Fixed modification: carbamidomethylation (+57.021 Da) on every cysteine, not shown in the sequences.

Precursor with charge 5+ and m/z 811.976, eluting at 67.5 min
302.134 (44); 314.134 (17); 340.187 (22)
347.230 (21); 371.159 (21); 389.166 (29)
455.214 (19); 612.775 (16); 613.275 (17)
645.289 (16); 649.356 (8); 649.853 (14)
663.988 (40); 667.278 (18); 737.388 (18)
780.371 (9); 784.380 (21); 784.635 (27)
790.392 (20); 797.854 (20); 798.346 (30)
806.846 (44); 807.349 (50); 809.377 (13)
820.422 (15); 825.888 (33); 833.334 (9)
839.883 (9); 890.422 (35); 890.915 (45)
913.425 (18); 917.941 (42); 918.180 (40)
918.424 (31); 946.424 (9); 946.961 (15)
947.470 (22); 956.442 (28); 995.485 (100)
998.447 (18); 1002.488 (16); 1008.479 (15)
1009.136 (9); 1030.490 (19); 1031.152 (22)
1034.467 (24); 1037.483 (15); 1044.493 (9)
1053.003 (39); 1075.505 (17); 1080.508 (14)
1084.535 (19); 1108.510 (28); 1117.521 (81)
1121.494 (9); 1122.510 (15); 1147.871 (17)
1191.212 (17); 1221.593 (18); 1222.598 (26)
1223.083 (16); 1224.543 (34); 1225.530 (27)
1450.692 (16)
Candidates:
* TEASPESMLSPSHGSNPIEDPLEAETQHKFEMSDSLK [very strong]
Calculated monoisotopic mass: 4054.8412 Da; Intensity explained: 62%; Bonds covered: 19 of 36; Neutral mass: 4054.844 Da
Assigned peaks: 302.134: b3; 314.134: internal SPE; 340.187: internal PIE; 347.230: y3; 371.159: b4-H2O; 389.166: b4; 455.214: internal PIED; 645.289: internal PESMLS; 663.988: y17^3; 797.854: b16-H2O^2; 798.346: b16-NH3^2; 806.846: b16^2; 807.349: b16^2 iso1; 809.377: y7; 825.888: y14^2; 833.334: b8; 890.422: y15^2; 918.424: a9; 946.424: b9; 946.961: y16^2; 947.470: y16^2 iso1; 956.442: y8; 995.485: y17^2; 1008.479: y27^3; 1037.483: y28^3; 1044.493: y18-NH3^2; 1053.003: y18^2; 1084.535: y9; 1108.510: y19-H2O^2; 1117.521: y19^2; 1147.871: y31^3; 1221.593: y10; 1222.598: y21^2; 1450.692: y12

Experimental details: Taxon: Homo sapiens. Sample details: strain: U2OS; treatment: hydroxyurea; time: 24 h; extract: His10-SUMO-2 conjugate purification (denaturing). The protease here was trypsin. Which fragmentation method? HCD.